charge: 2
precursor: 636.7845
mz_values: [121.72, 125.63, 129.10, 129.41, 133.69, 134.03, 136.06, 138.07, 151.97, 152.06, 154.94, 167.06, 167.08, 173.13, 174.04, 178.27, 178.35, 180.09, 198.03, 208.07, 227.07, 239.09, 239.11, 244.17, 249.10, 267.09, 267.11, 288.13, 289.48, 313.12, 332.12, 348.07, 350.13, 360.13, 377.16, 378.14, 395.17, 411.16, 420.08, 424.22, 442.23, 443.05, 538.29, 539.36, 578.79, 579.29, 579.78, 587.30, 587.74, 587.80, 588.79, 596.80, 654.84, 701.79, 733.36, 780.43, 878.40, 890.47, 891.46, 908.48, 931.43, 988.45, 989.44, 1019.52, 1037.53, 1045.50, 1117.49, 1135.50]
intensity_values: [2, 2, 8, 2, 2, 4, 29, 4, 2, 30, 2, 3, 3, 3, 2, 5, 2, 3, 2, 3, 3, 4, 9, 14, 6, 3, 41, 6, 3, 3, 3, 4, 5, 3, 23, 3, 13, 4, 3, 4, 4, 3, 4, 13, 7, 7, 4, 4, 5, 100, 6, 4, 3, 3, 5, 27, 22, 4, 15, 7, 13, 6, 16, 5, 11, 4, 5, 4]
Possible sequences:
1. HEQPQIES[Phospho]PK [99%]
Modifications: phosphorylation on S8
Precursor error: -0.2 ppm
Matched intensity: 59%
Order taken from the database: P4-I6, P9-K10
Assignments: 587.80 (precursor-H3PO4(2+)), 267.11 (b2), 780.43 (y7-H3PO4), 377.16 (b3-H2O), 878.40 (y7), 989.44 (y8-NH3), 244.17 (y2), 931.43 (b8-H3PO4), 395.17 (b3), 1037.53 (y9-H3PO4), 239.11 (a2), 129.10 (y1-H2O), 908.48 (y8-H3PO4), 988.45 (y8-H2O), 249.10 (b2-H2O), 1117.49 (y9-H2O), 733.36 (b6), 411.16 (y3), 1135.50 (y9), 442.23 (y4-H3PO4), 378.14 (b3-NH3)

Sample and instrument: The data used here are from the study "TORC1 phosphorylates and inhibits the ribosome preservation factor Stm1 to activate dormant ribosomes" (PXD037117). Species listed for the study: Saccharomyces cerevisiae and Homo sapiens. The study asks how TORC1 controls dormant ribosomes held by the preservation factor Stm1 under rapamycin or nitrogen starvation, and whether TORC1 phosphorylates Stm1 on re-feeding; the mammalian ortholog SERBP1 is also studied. Spectra were acquired on Orbitrap Fusion Lumos.